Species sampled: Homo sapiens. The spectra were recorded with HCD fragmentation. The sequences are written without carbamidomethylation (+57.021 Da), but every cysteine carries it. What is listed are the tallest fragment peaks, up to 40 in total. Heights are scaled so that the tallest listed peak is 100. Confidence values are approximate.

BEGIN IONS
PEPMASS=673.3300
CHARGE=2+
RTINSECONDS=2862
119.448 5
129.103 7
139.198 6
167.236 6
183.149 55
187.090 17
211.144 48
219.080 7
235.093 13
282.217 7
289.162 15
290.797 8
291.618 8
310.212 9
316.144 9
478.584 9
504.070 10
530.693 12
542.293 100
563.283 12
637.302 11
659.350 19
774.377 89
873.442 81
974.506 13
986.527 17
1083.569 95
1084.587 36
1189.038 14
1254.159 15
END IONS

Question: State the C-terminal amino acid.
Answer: Arginine, i.e. R.

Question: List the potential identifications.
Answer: MMPLVDQLENR
Chance of being right: 0.99

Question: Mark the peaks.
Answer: [(183.149, "int PL-CO"), (211.144, "int PL"), (235.093, "a2"), (289.162, "y2"), (310.212, "int PLV"), (542.293, "y9++"), (659.350, "y5"), (774.377, "y6"), (873.442, "y7"), (986.527, "y8")]

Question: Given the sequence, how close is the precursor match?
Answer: Theoretical m/z = 673.3338, thus error = -5.6 ppm.

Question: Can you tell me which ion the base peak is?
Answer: It is y9++ at m/z 542.293: the last 9 residues (PLVDQLENR), charge 2+.

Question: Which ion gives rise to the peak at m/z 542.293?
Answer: The signal at m/z 542.293 corresponds to y9++, namely the last 9 residues (PLVDQLENR), charge 2+.